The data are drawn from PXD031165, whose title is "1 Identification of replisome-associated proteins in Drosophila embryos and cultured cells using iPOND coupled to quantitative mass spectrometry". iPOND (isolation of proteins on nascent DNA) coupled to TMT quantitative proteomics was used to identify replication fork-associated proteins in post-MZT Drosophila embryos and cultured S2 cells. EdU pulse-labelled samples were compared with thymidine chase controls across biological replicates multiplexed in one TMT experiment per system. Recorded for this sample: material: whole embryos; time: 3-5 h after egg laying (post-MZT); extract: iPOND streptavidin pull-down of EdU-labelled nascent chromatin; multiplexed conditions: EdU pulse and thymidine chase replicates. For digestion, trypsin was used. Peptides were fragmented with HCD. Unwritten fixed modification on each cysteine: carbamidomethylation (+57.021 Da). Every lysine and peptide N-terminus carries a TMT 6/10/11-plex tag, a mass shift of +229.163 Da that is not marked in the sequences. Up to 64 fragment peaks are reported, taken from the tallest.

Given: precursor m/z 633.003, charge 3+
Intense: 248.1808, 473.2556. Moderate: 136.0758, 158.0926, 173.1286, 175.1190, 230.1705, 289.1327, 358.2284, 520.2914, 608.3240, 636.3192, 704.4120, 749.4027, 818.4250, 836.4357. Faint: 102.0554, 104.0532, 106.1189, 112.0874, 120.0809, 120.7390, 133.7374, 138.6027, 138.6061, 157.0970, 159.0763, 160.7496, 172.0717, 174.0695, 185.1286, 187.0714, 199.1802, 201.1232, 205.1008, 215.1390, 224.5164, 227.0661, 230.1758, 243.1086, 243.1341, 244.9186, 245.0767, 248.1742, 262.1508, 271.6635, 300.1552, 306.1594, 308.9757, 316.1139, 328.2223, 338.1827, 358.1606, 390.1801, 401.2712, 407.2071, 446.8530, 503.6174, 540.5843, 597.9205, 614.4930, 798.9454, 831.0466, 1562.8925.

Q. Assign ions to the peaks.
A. 175.12: y1 +R, 306.16: y2 +M, 407.21: y3 +T, 520.29: y4 +L, 704.41: y6 +AL, 358.23: b1 +Q, 473.26: b2 +D, 636.32: b3 +Y, 749.40: b4 +I, 836.44: b5 +S, 158.09: y1-NH3, 289.13: y2-NH3, 390.18: y3-NH3, 818.43: b5-H2O, 608.32: a3, 159.08: int. DA-CO, 173.13: int. IS-CO, 185.13: int. AL, 187.07: int. DA, 201.12: int. IS, 215.14: int. LT, 227.07: int. ED-H2O, 243.13: int. LE, 245.08: int. ED, 300.16: int. DAL, 316.11: int. EDA, 328.22: int. LLT, 358.16: int. LED, 102.06: immonium E, 104.05: immonium M, 112.09: immonium R-NH3, 136.08: immonium Y, 230.17: cleaved tag

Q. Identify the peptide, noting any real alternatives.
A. {"QDYISLEDALLTMR": "confident"}

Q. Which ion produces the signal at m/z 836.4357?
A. m/z 836.4357 represents b5, namely the first 5 residues (QDYIS), charge 1+.

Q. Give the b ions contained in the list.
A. b1, b2, b3, b4 and b5.

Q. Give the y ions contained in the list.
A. y1, y2, y3, y4 and y6.

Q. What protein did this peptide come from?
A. LD10016p (Dmel\CG2004, Q9W3C3), residues 158 to 171.